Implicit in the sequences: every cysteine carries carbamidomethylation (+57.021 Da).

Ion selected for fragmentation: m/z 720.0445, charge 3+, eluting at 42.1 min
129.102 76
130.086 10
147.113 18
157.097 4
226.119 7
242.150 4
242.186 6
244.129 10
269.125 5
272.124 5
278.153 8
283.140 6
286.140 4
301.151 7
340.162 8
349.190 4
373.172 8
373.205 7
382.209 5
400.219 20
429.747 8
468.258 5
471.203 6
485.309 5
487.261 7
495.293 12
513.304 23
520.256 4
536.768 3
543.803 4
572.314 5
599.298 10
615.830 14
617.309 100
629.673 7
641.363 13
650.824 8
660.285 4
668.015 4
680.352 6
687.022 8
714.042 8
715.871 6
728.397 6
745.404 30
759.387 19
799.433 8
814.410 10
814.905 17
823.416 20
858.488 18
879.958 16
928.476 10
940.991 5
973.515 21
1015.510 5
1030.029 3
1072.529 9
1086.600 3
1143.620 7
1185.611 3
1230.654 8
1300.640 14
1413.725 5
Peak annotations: 129.102 is a2 | 130.086 is y1-NH3 | 147.113 is y1 | 157.097 is b2 | 242.150 is IQ internal | 242.186 is KI internal | 244.129 is a3 | 269.125 is PGN internal | 272.124 is b3 | 278.153 is y2 | 286.140 is GLD internal | 301.151 is GDK internal | 340.162 is PGNA internal | 349.190 is y3 | 373.172 is SGLD internal | 373.205 is y7 2+ | 382.209 is b4-H2O | 400.219 is b4 | 429.747 is y8 2+ | 471.203 is PGNAM internal | 485.309 is a5 | 487.261 is y9 2+ | 495.293 is b5-H2O | 513.304 is b5 | 520.256 is y5 | 536.768 is b11 2+ | 543.803 is y10 2+ | 572.314 is y11 2+ | 615.830 is y12 2+ | 617.309 is y6 | 629.673 is y18 3+ | 641.363 is b6 | 650.824 is b13 2+ | 668.015 is y19 3+ | 680.352 is y13 2+ | 687.022 is y20 3+ | 714.042 is parent-H2O 3+ | 715.871 is y14 2+ | 728.397 is b7 | 745.404 is y7 | 759.387 is y15 2+ | 799.433 is b8 | 814.410 is y16-H2O 2+ | 814.905 is y16-NH3 2+ | 823.416 is y16 2+ | 858.488 is y8 | 879.958 is y17 2+ | 928.476 is b9 | 940.991 is b19 2+ | 973.515 is y9 | 1015.510 is b10 | 1030.029 is y20 2+ | 1072.529 is b11 | 1086.600 is y10 | 1143.620 is y11 | 1185.611 is b12 | 1230.654 is y12 | 1300.640 is b13 | 1413.725 is b14
First choice: VGDKIQSAESGLDIKPGNAMK (confident)
Mods: none
Chemical formula: C91H156N26O32S
Theoretical neutral mass: 2157.1100 Da
Mass error: +0.8 ppm
Matched intensity: 96%
Bond coverage: 19 of 20
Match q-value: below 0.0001
Order not fixed by the main ion series: G17-N18

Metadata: Species listed for the study: Sulfurospirillum multivorans and Sulfurospirillum cavolei NBRC 109482. Recorded for this sample: material: cells; extract: crude extract, short SDS gel cleanup. The peptides result from digestion with trypsin. The instrument in this experiment was Orbitrap Fusion; ions were fragmented by HCD.